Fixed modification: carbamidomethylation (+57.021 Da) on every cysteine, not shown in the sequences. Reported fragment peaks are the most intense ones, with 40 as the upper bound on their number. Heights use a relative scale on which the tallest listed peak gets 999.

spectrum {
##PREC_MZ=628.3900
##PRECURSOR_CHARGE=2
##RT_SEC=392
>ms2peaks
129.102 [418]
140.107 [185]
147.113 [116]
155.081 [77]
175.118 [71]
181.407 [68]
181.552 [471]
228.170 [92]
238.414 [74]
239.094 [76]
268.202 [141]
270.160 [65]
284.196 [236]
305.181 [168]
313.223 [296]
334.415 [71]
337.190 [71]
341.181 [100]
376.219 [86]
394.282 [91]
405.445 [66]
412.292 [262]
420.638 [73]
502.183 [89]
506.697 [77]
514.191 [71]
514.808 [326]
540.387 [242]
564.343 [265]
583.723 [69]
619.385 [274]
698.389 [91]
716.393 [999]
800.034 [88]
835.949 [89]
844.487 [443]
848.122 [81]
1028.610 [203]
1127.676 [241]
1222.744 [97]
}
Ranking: {"KVK(+56.03)KPATAAGTK": 0.90}
Calculated mass: 1254.7660 Da | Cleavages seen: 7 of 11 | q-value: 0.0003 | Protein match: Histone H1.3 (H1-3, P16402) | Protein positions: 158-169
Peak assignments: 129.10 -> y1-H2O; 147.11 -> y1; 228.17 -> b2; 284.20 -> internal VK(+56.03); 305.18 -> y3; 313.22 -> internal K(+56.03)K; 341.18 -> internal PATA; 376.22 -> y4; 394.28 -> b3-H2O; 412.29 -> b3; 514.81 -> y10++; 540.39 -> b4; 564.34 -> y11++; 619.39 -> precursor-H2O++; 698.39 -> y8-H2O; 716.39 -> y8; 844.49 -> y9; 1028.61 -> y10; 1127.68 -> y11

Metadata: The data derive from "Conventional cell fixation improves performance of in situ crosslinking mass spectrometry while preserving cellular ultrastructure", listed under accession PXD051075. Species in the dataset: Escherichia coli and Homo sapiens. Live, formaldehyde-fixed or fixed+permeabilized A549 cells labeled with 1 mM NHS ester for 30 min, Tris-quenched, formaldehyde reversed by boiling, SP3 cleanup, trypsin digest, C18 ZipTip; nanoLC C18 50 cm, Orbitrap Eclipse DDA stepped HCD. Protease: trypsin. How were the spectra acquired? On Orbitrap Eclipse, using HCD.